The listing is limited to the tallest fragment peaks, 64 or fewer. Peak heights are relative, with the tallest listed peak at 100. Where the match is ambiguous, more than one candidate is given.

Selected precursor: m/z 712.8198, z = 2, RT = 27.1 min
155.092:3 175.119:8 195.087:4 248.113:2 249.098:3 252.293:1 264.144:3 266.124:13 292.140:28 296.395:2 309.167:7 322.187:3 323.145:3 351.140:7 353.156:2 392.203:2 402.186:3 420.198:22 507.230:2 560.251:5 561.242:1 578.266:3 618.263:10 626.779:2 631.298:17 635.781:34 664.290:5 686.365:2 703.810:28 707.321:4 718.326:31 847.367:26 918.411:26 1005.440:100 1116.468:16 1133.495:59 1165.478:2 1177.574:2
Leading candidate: PGHQSAESPNMNR [very strong, 99%]
PTMs: none | Chemical formula: C56H89N21O21S | Theoretical neutral mass: 1423.6263 Da | Precursor error: -0.9 ppm | Intensity explained: 90% | Bonds covered: 10 of 12 | Measured neutral mass: 1423.625 Da
What each peak is: b10 1005.440 | y10 1133.495 | y11^2 635.781 | y6 718.326 | precursor-18^2 703.810 | b3 292.140 | y7 847.367 | y8 918.411 | b4 420.198 | y5 631.298 | y10-17 1116.468 | internal HQ 266.124 | y1 175.119 | b6-18 560.251 | y12^2 664.290 | internal GH 195.087 | internal GHQ 323.145 | a3 264.144 | b4-18 402.186 | b6 578.266 | y11-18^2 626.779 | a4 392.203 | b5 507.230 | internal HQS 353.156 | b6-17 561.242

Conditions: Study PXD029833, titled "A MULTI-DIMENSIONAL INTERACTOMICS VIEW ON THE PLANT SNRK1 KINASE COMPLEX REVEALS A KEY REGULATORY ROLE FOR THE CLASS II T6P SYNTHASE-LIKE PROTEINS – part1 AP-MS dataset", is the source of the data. Material from Arabidopsis thaliana was analysed. GSrhino tag affinity purification on IgG magnetic beads from total protein extracts (some with DSP cross-linking or digitonin, or TAP), on-bead or in-solution Trypsin/Lys-C digestion, label-free LC-MS/MS on LTQ Orbitrap Velos or Q Exactive. The enzyme used for digestion was trypsin.